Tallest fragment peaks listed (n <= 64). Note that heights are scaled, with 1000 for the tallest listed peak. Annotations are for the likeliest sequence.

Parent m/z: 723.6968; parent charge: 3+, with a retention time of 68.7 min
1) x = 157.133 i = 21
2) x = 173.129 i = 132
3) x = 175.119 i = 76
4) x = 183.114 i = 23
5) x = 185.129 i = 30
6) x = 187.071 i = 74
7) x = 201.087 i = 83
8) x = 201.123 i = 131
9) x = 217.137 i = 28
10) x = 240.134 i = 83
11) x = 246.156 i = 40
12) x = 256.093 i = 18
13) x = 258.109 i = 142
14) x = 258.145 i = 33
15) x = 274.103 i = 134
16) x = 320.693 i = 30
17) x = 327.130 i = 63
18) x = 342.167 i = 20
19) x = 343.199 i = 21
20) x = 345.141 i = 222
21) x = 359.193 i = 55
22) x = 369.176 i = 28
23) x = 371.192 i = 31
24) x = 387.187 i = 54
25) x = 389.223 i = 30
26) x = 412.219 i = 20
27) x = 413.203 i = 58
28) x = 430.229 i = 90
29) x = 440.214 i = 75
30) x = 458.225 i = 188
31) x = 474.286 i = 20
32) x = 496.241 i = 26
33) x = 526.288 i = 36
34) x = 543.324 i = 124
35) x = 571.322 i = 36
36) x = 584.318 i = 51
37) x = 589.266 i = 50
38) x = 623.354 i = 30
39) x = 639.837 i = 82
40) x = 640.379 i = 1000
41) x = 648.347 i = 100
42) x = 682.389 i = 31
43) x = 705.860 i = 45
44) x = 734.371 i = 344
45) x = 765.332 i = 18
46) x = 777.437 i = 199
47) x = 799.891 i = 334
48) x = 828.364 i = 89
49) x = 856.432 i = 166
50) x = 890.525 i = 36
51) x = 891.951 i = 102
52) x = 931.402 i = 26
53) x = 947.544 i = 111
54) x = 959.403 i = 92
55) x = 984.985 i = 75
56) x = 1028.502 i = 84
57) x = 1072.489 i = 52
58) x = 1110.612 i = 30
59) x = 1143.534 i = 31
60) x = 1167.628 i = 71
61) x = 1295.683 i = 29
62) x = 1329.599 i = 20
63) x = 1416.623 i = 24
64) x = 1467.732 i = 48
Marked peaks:
m/z 175.119: y1
m/z 246.156: y2
m/z 543.324: y5
m/z 640.379: y6
m/z 320.693: y6^2+
m/z 777.437: y7
m/z 389.223: y7^2+
m/z 890.525: y8
m/z 947.544: y9
m/z 1110.612: y10
m/z 1167.628: y11
m/z 584.318: y11^2+
m/z 1295.683: y12
m/z 648.347: y12^2+
m/z 705.860: y13^2+
m/z 1467.732: y14
m/z 734.371: y14^2+
m/z 799.891: y15^2+
m/z 856.432: y16^2+
m/z 891.951: y17^2+
m/z 984.985: y19^2+
m/z 1028.502: y20^2+
m/z 201.123: b2
m/z 258.145: b3
m/z 387.187: b4
m/z 458.225: b5
m/z 623.354: y6-NH3
m/z 639.837: y12-NH3^2+
m/z 183.114: b2-H2O
m/z 240.134: b3-H2O
m/z 369.176: b4-H2O
m/z 440.214: b5-H2O
m/z 173.129: a2
m/z 359.193: a4
m/z 430.229: a5
m/z 157.133: internal-AL-CO
m/z 185.129: internal-AL
m/z 187.071: internal-GE
m/z 201.087: internal-EA
m/z 256.093: internal-SGE-H2O
m/z 258.109: internal-GEA
m/z 274.103: internal-SGE
m/z 345.141: internal-SGEA
m/z 371.192: internal-GEAL
Call: ISGEALMGDQGYGLHPPTVAR
Confidence: 0.99
Could also be: n/a
Molecular formula: C94H149N27O30S; Monoisotopic mass: 2168.0684 Da; Precursor mass error: +0.1 ppm; From protein: Uridylate kinase (pyrH, A1B965); Location: 19-39; Order not shown by the fragments: P17-V19

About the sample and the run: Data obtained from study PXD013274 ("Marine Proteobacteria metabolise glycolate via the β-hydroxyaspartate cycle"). This sample is of Paracoccus denitrificans PD1222 origin. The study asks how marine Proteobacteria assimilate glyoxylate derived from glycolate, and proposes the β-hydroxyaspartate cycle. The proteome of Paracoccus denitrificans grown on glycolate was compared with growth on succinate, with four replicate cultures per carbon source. Sample conditions: strain: PD1222; material: cells; time: mid-exponential phase; extract: SDS lysate, tryptic peptides (SP3). Enzyme used for proteolysis: trypsin. MS/MS acquired on Q Exactive.